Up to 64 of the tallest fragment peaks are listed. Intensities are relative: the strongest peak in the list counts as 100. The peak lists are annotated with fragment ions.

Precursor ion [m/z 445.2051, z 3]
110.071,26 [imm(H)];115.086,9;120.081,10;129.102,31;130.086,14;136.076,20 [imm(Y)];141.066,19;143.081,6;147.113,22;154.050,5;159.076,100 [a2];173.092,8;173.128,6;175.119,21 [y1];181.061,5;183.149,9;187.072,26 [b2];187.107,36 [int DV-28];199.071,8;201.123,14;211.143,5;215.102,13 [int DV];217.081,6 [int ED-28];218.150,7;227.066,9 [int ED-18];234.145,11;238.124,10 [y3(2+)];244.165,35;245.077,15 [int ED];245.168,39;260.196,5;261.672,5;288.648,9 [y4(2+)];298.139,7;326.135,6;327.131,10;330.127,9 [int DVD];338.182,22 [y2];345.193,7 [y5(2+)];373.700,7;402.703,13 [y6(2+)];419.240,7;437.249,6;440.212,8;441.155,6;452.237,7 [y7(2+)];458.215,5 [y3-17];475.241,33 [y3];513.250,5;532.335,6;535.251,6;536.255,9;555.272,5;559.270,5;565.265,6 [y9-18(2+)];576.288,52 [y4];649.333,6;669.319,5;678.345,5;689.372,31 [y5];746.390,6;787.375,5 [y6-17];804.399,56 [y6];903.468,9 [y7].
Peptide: DAEDVDLTHYR
Reliability: 99%
Modifications: none
Molecular formula: C56H84N16O22
Mass error: -0.9 ppm
Share of listed intensity explained: 59%
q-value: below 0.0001
Precursor neutral mass: 1332.593 Da

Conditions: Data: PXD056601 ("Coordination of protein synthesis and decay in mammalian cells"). Species of origin: Mus musculus. Enzyme used for proteolysis: trypsin. Instrument: Orbitrap Exploris 480, HCD.